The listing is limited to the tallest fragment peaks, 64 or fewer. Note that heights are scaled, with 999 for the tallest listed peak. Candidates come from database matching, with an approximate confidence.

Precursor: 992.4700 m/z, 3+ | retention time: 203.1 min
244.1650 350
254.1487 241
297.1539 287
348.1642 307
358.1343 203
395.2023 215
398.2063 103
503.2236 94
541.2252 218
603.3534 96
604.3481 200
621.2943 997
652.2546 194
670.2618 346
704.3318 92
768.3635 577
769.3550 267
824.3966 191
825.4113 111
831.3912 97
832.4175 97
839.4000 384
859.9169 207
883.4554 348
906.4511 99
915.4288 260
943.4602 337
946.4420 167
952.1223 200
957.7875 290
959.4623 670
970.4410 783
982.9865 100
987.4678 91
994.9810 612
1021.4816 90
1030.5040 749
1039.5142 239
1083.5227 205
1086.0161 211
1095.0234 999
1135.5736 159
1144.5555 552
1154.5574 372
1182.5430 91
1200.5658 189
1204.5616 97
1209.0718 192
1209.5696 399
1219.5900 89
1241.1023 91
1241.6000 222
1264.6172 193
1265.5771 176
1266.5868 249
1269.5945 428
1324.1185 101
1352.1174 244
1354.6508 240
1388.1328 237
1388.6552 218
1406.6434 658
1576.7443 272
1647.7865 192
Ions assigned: 244.1650 is a3, 254.1487 is b3-H2O, 358.1343 is internal AGND, 395.2023 is y3, 541.2252 is b6-NH3, 621.2943 is y5, 670.2618 is b7-NH3, 768.3635 is y6, 824.3966 is y15^2+, 839.4000 is y7, 859.9169 is y16^2+, 915.4288 is y17-NH3^2+, 946.4420 is b20^2+, 959.4623 is y18^2+, 970.4410 is y8, 994.9810 is y19^2+, 1030.5040 is y20^2+, 1083.5227 is y9, 1086.0161 is y21-H2O^2+, 1095.0234 is y21^2+, 1144.5555 is y22^2+, 1154.5574 is y10, 1200.5658 is y23-NH3^2+, 1209.0718 is y23^2+, 1209.5696 is y23^2+ iso1, 1266.5868 is y24^2+, 1269.5945 is y11, 1352.1174 is y26^2+, 1406.6434 is y12, 1576.7443 is y14, 1647.7865 is y15
Ranked matches:
1) VTAGNDEVEAAAQAAGIHDAIMAFPEGYR as its M+1 isotope, 0.90
Molecular formula: C128H196N36O44S
Calculated monoisotopic mass: 2973.3927 Da
Matched intensity: 69%
Source protein: ATP-binding cassette sub-family B member 6 (ABCB6, Q9NP58)
Residues: 689-717
Measured neutral mass: 2974.388 Da (M+1 peak)

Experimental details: Organism(s): Homo sapiens. Conditions of this sample: material: glioblastoma cell line cells. Tandem mass spectra were obtained by HCD.